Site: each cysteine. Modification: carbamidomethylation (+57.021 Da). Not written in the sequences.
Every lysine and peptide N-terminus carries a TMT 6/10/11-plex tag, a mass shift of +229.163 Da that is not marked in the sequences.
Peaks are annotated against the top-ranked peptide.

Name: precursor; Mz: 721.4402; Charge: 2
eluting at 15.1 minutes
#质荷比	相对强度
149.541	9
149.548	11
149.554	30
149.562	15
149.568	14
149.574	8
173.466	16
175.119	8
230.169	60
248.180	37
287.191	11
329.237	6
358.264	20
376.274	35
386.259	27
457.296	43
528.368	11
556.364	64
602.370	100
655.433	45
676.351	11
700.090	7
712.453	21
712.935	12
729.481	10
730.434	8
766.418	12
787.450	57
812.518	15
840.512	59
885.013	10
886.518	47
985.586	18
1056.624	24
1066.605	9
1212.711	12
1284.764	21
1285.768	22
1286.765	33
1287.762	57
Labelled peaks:
376.274 y1 +K
602.370 y3 +PE
730.434 y4 +Q
787.450 y5 +G
886.518 y6 +V
985.586 y7 +V
1056.624 y8 +A
287.191 b1 +G
386.259 b2 +V
457.296 b3 +A
556.364 b4 +V
655.433 b5 +V
712.453 b6 +G
840.512 b7 +Q
1066.605 b9 +PE
358.264 a2
528.368 a4
812.518 a7
230.169 tag ion
Assignment: GVAVVGQPEK
Confidence: very strong
Also possible: -
Modified residues: only the fixed ones
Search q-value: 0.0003
Organism: Chaetomium thermophilum
Neutral mass: 1440.866 Da

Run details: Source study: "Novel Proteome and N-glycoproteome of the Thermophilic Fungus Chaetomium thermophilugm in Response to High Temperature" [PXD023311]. The sample analysed here came from Thermochaetoides thermophila. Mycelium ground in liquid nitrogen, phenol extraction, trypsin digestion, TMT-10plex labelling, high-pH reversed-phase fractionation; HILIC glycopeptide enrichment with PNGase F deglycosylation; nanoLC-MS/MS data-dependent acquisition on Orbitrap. The sample: strain: CGMCC 3.17990; material: mycelium; medium: CCM medium; time: 3 days growth; temperature: 30, 50 and 55 °C mixed in one TMT set; fraction: 4. Enzyme: trypsin. The instrument in this experiment was Q Exactive Plus; ions were fragmented by HCD.